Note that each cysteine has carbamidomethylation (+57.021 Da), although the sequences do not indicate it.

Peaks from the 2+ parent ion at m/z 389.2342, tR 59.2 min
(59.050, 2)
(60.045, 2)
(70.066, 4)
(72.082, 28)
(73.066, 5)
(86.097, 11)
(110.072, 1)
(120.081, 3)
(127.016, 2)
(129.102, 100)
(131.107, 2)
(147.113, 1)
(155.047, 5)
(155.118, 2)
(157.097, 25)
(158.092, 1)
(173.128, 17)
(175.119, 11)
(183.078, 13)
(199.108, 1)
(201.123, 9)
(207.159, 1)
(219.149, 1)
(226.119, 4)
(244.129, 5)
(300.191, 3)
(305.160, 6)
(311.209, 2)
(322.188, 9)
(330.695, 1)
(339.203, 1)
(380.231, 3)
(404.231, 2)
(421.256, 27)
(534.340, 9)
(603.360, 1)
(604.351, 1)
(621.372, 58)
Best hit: GVSLVFR (confident, 99%)
Share of listed intensity explained: 88%
Bonds covered: 5 of 6
Labelled peaks:
- imm(S), 60.045
- imm(V), 72.082
- imm(L/I), 86.097
- imm(F), 120.081
- a2+, 129.102
- b2+, 157.097
- y1-NH3+, 158.092
- internal SL-CO, 173.128
- y1+, 175.119
- internal SL, 201.123
- b3-H2O+, 226.119
- b3+, 244.129
- internal VSL, 300.191
- y2-NH3+, 305.160
- y2+, 322.188
- b4-H2O+, 339.203
- precursor-H2O++, 380.231
- y3-NH3+, 404.231
- y3+, 421.256
- y4+, 534.340
- y5-NH3+, 604.351
- y5+, 621.372

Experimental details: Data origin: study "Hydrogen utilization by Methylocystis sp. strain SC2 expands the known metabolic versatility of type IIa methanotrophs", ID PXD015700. Sample from Methylocystis hydrogenophila. Sample conditions: strain: SC2; material: cells. Peptides were generated by digestion with trypsin. Acquired on Q Exactive.